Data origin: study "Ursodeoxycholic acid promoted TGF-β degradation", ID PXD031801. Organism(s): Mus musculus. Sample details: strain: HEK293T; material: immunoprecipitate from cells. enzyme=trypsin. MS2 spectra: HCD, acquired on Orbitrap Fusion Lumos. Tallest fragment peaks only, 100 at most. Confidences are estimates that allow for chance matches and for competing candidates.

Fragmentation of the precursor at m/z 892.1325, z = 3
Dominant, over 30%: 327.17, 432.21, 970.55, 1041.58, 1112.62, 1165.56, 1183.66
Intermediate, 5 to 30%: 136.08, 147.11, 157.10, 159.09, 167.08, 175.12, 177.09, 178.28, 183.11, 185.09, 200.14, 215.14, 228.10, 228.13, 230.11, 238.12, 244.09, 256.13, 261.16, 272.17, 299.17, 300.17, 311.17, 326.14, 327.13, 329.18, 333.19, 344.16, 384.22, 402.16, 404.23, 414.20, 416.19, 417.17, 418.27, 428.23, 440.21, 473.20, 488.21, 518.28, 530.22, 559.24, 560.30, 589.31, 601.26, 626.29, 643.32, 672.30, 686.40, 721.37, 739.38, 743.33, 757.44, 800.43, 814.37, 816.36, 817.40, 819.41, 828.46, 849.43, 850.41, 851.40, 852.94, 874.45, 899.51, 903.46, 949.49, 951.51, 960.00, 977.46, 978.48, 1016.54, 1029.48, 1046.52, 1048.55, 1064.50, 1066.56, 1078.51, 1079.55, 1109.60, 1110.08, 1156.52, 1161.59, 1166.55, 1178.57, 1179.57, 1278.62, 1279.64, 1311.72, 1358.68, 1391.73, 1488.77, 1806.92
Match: VGGAEARINTQWLLTSGTTEANAWK
Confidence: probable, 90%
PTMs: none
Chemical formula: C117H184N34O38
Mass error: +9.2 ppm
Explained intensity: 20%
Bond coverage: 14 of 24
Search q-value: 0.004
Source protein: Streptavidin (P22629)
Position in protein: 121-145
Measured neutral mass: 2673.376 Da
Cleavage: one end was not made by the enzyme
Stretches of unproven order: V1-G2, G3-E5, A6-N9, T10-W12, G17-T18, T19-E20
Fragment annotation: 147.11 = y1, 333.19 = y2, 404.23 = y3, 518.28 = y4, 589.31 = y5, 819.41 = y7, 977.46 = y9, 1064.50 = y10, 1165.56 = y11, 1278.62 = y12, 1391.73 = y13, 1806.92 = y16, 157.10 = b2, 414.20 = b5, 1279.64 = y24-NH3++, 951.51 = b10-H2O, 1079.55 = b11-H2O, 159.09 = imm W